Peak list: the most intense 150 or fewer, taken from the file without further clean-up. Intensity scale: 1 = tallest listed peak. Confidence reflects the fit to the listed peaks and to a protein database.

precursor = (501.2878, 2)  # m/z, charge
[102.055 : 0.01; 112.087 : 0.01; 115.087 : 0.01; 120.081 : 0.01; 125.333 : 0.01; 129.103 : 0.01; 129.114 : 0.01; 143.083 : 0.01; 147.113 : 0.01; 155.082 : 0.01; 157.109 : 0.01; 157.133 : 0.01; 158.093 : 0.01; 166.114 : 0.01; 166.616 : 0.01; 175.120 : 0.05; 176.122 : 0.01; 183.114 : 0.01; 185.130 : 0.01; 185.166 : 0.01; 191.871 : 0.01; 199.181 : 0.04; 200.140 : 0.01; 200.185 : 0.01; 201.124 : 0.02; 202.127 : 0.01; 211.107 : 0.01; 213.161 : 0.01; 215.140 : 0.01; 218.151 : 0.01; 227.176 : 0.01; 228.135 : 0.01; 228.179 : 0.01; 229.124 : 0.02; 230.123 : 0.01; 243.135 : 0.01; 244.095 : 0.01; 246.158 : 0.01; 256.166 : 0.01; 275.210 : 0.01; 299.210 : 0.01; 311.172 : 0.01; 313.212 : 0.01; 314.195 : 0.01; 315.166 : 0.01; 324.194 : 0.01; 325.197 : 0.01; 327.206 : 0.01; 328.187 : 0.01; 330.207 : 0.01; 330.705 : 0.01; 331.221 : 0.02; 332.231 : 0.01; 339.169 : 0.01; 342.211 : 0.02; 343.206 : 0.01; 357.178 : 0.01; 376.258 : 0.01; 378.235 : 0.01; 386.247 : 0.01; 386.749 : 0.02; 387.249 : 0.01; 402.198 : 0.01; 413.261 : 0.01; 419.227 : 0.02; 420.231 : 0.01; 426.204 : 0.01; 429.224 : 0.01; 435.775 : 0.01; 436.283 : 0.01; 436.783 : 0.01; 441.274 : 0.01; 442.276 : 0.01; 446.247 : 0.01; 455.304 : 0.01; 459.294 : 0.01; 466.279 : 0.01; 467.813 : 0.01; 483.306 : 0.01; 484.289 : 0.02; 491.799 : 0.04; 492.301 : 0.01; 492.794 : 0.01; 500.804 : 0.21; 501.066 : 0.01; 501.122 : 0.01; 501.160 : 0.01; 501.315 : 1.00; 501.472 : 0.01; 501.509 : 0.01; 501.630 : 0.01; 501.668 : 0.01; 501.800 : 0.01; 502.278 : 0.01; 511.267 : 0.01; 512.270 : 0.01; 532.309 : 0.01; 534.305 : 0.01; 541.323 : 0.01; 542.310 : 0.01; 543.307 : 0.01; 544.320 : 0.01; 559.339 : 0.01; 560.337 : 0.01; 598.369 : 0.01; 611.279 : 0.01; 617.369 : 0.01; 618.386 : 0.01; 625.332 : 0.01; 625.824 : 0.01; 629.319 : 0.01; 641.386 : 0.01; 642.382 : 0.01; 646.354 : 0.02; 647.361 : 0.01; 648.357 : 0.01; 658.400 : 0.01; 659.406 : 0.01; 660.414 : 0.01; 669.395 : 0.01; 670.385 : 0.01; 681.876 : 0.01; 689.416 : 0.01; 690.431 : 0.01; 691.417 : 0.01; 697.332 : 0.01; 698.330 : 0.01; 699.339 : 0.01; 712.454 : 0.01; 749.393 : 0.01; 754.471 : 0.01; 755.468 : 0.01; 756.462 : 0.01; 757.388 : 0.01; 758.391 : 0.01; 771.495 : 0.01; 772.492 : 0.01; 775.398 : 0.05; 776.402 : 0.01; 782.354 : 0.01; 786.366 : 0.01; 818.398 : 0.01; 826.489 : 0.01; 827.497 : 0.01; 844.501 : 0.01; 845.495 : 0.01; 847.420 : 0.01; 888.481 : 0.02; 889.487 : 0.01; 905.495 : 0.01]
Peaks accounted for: 775.398 -> y7+, 199.181 -> a2+, 201.124 -> y2-NH3+, 646.354 -> y6+, 419.227 -> y4+, 888.481 -> y8+, 227.176 -> b2+, 776.402 -> y7+ isotope, 642.382 -> a6+, 532.309 -> y5+, 757.388 -> y7-H2O+, 202.127 -> y2-NH3+ isotope, 758.391 -> y7-H2O+ isotope, 129.103 -> y1-H2O+, 889.487 -> y8+ isotope, 647.361 -> y6+ isotope, 670.385 -> b6+, 102.055 -> Imm-E, 200.185 -> a2+ isotope, 420.231 -> y4+ isotope, 357.178 -> int(LEN), 218.151 -> y2+, 147.113 -> y1+, 315.166 -> y3-NH3+, 402.198 -> y4-NH3+, 339.169 -> int(LEN-H2O), 228.179 -> b2+ isotope, 200.140 -> y2-H2O+
Sequence: LLENISNAK
Reliability: high, 99%
Mods: none
Chemical formula: C43H76N12O15
Monoisotopic mass: 1000.5553 Da
Mass error: +5.7 ppm
Share of listed intensity explained: 13%
Bond coverage: 8 of 8
Protein match: Transcriptional regulator, LysR Family Member (MMP1712, Q6LWJ7)
Location: 73-81
Neutral mass: 1000.561 Da
Order taken from the database: none
Probable co-eluting peptide: GRPAEADIAELTKK, charge 3, m/z 500.28; its peaks: 275.210 -> y2+, 376.258 -> y3+, 511.267 -> b5+, 618.386 -> y5+, 697.332 -> b7+

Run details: Species in the dataset: Nitratidesulfovibrio vulgaris str. Hildenborough and Methanococcus maripaludis S2. Sample conditions: material: whole cells; medium: CCMA medium, anaerobic, 37 °C; time: stationary phase. enzyme=trypsin. The spectra come from Orbitrap Exploris 480, and fragmentation was by HCD.